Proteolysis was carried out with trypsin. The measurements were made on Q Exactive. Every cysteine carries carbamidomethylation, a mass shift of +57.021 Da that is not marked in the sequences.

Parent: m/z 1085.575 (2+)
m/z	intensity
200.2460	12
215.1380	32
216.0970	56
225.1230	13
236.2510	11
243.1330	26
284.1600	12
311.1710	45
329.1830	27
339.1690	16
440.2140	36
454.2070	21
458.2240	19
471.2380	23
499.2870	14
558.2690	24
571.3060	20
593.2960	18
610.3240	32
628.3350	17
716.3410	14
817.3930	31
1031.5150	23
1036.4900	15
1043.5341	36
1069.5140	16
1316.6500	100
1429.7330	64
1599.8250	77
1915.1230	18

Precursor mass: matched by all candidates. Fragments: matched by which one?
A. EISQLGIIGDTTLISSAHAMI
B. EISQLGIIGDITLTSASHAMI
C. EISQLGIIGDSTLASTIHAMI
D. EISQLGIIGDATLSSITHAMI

Option B. Totals of matched b and y ions: 9 for A, 12 for B, 8 for C and 8 for D.

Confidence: almost certain
Ions assigned: a2 at 215.1380, int. SQ at 216.0970, b2-H2O at 225.1230, b2 at 243.1330, int. ISQ-H2O at 311.1710, int. ISQ at 329.1830, b4-H2O at 440.2140, b4 at 458.2240, y4 at 471.2380, y5 at 558.2690, b5 at 571.3060, b6-H2O at 610.3240, b6 at 628.3350, y7 at 716.3410, y8 at 817.3930, y10 at 1031.5150, y13 at 1316.6500, y14 at 1429.7330, y16 at 1599.8250